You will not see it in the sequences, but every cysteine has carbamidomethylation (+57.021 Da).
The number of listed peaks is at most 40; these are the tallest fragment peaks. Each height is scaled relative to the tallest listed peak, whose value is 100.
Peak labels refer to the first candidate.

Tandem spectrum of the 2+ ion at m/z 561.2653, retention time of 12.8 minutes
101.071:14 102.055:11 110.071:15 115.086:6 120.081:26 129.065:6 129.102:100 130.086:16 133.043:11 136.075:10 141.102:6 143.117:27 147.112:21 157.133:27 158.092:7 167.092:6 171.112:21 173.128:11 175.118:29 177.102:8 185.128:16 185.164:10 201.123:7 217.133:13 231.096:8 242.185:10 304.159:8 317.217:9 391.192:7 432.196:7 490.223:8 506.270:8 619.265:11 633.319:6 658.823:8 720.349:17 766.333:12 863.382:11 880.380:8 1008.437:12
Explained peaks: 175.12 (y1+); 304.16 (y2+); 391.19 (y3+); 720.35 (y6+); 880.38 (y7+); 1008.44 (y9+); 171.11 (b2+); 158.09 (y1-NH3+); 143.12 (a2+); 102.06 (E immonium); 133.04 (C(cam) immonium)
Proposed peptides: {"LGACTVESER": "45%", "LGACSLESER": "40%"}
More than one peptide fits the precursor and some of the fragments.

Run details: The proteins had been digested by trypsin. The instrument was Q Exactive HF, and the fragmentation method was HCD.